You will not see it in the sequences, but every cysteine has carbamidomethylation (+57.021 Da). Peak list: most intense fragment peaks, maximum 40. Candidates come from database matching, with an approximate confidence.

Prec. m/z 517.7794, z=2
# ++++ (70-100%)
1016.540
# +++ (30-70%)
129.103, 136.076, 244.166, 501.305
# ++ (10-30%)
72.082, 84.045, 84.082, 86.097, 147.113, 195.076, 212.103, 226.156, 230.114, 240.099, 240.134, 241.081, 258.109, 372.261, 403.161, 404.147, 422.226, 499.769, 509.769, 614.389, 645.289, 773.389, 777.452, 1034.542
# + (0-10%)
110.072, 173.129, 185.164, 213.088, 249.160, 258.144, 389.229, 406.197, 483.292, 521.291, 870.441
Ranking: {"QEYLEKPK": "99%"}
Modified residues: none; Molecular formula: C47H75N11O15; Calculated monoisotopic mass: 1033.5444 Da; Error: -0.2 ppm; Share of listed intensity explained: 68%; Backbone bonds with an ion: 6 of 7; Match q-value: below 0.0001; Taxon: Verticillium dahliae; Order taken from the database: Q1-E2
Peak assignments: 244.166 [y2+] | 136.076 [imm(Y)] | 129.103 [y1-H2O+] | 501.305 [y4+] | 86.097 [imm(L/I)] | 614.389 [y5+] | 372.261 [y3+] | 777.452 [y6+] | 226.156 [y2-H2O+] | 84.082 [imm(K-NH3)] | 240.134 [int. EK-H2O] | 147.113 [y1+] | 240.099 [b2-H2O+] | 84.045 [imm(E-H2O)] | 404.147 [b3-NH3+] | 230.114 [a2+] | 645.289 [b5-H2O+] | 773.389 [b6-H2O+] | 258.109 [b2+] | 241.081 [b2-NH3+] | 403.161 [b3-H2O+] | 389.229 [y6++] | 870.441 [b7-H2O+] | 483.292 [y4-H2O+] | 406.197 [int. EYL] | 258.144 [int. EK]

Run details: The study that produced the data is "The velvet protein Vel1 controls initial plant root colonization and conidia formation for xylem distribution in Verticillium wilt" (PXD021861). Biological source: Verticillium dahliae JR2. Sample conditions: strain: JR2; material: mycelium; medium: potato dextrose medium; time: 72 h growth; extract: GFP-Trap affinity pull-down. For digestion, trypsin was used. MS instrument: Q Exactive HF. The peak lists were processed by MaxQuant, which moves fragments of known charge to their 1+ m/z.